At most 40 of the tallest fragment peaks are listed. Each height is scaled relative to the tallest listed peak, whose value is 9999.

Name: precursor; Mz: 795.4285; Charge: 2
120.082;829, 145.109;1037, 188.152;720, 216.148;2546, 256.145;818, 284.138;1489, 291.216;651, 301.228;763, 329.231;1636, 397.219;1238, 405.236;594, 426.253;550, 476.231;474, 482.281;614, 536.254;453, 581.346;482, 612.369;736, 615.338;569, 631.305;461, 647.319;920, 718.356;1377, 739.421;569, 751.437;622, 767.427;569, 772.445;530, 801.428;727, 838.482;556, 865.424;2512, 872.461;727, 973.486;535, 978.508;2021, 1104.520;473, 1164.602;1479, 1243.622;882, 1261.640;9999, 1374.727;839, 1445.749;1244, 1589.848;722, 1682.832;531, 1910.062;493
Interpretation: (+144.10)-AIPWIFAWAQSR (firm)
PTMs: an iTRAQ 4-plex tag on the N-terminus
Share of listed intensity explained: 69%
Backbone bonds with an ion: 7 of 11
Species: Acidithiobacillus ferrooxidans
Order not shown by the fragments: W8-R12
Assigned peaks:
mz,ion
647.319,y5
718.356,y6
865.424,y7
978.508,y8
1164.602,y9
1261.640,y10
1374.727,y11
216.148,b1
329.231,b2
612.369,b4
1243.622,y10-18
188.152,a1
256.145,int(PW-28)
284.138,int(PW)
397.219,int(IPW)
120.082,imm(F)
145.109,cleaved tag

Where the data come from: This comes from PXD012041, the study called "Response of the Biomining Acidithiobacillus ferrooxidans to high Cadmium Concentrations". Sample organism: Acidithiobacillus ferrooxidans ATCC 53993. Sample conditions: strain: ATCC 53993; material: cells; itraq mix: control (114), adapted to 100 mM CdSO4 (115), 60 min shock in 75 mM CdSO4 (116). The proteins were cleaved with trypsin. MS/MS acquired on TripleTOF 5600.